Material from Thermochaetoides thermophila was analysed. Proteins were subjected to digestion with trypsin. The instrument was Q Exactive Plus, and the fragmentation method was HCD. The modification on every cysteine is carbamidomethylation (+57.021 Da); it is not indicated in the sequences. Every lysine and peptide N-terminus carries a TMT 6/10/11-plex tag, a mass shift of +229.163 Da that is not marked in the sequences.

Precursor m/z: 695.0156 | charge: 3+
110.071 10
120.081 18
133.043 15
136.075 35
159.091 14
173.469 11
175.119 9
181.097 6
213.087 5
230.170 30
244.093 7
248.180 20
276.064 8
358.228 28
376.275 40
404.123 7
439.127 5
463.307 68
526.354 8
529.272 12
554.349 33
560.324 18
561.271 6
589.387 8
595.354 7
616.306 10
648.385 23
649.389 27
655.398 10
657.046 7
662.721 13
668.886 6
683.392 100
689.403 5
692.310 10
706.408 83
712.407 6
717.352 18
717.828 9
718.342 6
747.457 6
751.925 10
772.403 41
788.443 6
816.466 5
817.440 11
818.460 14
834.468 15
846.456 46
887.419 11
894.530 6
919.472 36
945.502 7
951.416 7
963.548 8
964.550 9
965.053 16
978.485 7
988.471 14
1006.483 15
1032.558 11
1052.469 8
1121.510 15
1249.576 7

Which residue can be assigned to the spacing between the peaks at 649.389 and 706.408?
The separation is 57.019, consistent with glycine (G) at residue mass 57.021.

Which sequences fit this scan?
GAPVEYCDQQGWSK (secure, 99%)

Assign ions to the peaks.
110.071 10 unknown
120.081 18 unknown
133.043 15 immonium C(cam)
136.075 35 immonium Y
159.091 14 immonium W
173.469 11 unknown
175.119 9 unknown
181.097 6 unknown
213.087 5 unknown
230.170 30 tag ion
244.093 7 DQ internal
248.180 20 unknown
276.064 8 CD internal
358.228 28 b2
376.275 40 y1
404.123 7 CDQ internal
439.127 5 YCD internal
463.307 68 y2
526.354 8 a4
529.272 12 unknown
554.349 33 b4
560.324 18 unknown
561.271 6 unknown
589.387 8 unknown
595.354 7 unknown
616.306 10 unknown
648.385 23 unknown
649.389 27 y3
655.398 10 a5
657.046 7 unknown
662.721 13 unknown
668.886 6 unknown
683.392 100 b5
689.403 5 unknown
692.310 10 y9-NH3++
706.408 83 y4
712.407 6 unknown
717.352 18 unknown
717.828 9 unknown
718.342 6 unknown
747.457 6 unknown
751.925 10 unknown
772.403 41 unknown
788.443 6 unknown
816.466 5 unknown
817.440 11 y5-NH3
818.460 14 a6
834.468 15 y5
846.456 46 b6
887.419 11 unknown
894.530 6 unknown
919.472 36 unknown
945.502 7 y6-NH3
951.416 7 unknown
963.548 8 unknown
964.550 9 unknown
965.053 16 unknown
978.485 7 a7
988.471 14 b7-H2O
1006.483 15 b7
1032.558 11 unknown
1052.469 8 unknown
1121.510 15 b8
1249.576 7 b9

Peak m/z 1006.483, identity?
The ion b7 accounts for m/z 1006.483: the first 7 residues (GAPVEYC), charge 1+.

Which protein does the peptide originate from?
HECT-type E3 ubiquitin transferase (CTHT_0005350, G0RY44, Chaetomium thermophilum), residues 94 to 107.

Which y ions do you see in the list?
y1, y2, y3, y4 and y5.

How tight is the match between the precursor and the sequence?
theoretical_mz=695.0155; error=+0.2 ppm.